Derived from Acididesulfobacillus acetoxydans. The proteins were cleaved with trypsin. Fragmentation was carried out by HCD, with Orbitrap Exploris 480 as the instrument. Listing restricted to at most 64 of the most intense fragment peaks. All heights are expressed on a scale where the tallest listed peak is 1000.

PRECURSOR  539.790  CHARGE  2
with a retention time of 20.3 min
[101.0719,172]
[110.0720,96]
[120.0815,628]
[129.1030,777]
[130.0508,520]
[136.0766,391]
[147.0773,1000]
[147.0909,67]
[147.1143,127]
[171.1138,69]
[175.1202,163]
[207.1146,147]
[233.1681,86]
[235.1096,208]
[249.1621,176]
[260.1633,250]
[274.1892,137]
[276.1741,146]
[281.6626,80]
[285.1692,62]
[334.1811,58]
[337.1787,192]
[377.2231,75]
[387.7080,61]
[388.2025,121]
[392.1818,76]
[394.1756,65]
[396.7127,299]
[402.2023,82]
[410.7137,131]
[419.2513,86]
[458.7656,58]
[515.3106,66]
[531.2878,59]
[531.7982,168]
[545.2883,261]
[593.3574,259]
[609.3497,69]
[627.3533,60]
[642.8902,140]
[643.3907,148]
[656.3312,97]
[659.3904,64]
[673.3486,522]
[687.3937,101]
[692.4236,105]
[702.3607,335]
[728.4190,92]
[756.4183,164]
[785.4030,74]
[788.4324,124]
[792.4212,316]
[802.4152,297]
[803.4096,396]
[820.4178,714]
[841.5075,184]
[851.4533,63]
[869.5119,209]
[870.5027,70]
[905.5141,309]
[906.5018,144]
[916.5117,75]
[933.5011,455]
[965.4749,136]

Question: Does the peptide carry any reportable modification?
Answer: No, nothing to report.

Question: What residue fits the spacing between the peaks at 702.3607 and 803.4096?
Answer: The distance between the peaks is 101.0489, which fits the residue mass of threonine (T), 101.0477.

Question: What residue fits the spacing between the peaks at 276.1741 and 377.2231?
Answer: The two peaks differ by 101.0490; this matches threonine (T), residue mass 101.0477.

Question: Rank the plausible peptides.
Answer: FKTPADMLR
Probability correct: 90%

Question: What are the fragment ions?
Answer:
  175.1202 y1
  419.2513 y3
  702.3607 y6
  803.4096 y7
  402.2023 y7²⁺
  276.1741 b2
  377.2231 b3
  785.4030 y7-H2O
  531.2878 prec-NH3²⁺
  120.0815 immonium F
Further peaks fit a co-eluting peptide: QRLM[+15.9949]QFLQ, charge 2, m/z 540.29; its peaks: y1 147.0773, y2 260.1633, b2 285.1692, b4 545.2883, b5 673.3486, b6 820.4178, b7 933.5011